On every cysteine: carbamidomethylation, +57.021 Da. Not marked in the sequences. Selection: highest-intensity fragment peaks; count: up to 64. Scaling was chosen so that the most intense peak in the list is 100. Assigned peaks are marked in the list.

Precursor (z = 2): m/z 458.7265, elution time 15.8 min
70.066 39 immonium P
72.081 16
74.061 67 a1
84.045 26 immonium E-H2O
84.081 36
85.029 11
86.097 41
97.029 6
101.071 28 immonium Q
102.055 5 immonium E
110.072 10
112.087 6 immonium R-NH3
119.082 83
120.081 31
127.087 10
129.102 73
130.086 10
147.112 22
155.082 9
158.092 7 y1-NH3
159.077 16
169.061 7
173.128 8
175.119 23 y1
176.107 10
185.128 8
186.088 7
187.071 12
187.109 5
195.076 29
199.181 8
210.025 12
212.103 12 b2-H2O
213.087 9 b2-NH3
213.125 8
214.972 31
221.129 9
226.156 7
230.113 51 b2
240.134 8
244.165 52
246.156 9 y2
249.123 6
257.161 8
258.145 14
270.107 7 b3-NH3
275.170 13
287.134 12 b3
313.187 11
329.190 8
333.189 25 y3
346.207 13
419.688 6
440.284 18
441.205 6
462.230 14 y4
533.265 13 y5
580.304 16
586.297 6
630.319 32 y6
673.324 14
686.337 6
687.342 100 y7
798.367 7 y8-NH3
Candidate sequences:
1) TQGPAESAR, probability 0.99
Modified residues: none
Molecular formula: C36H61N13O15
Precursor error: -2.8 ppm
From protein: SLAM family member 6 (SLAMF6, Q96DU3)
Protein positions: 262-270
Species: Homo sapiens
Observed mass: 915.438 Da
Order not fixed by the main ion series: T1-Q2

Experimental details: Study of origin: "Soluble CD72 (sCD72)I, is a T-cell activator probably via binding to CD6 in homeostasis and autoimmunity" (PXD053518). Organism: Homo sapiens. Sample conditions: material: activated CD4+ T cells; clinical group: healthy; extract: anti-V5 immunoprecipitation, in-gel tryptic digest. The proteins were cleaved with trypsin. Instrument used: Q Exactive HF. Fragmentation used: HCD.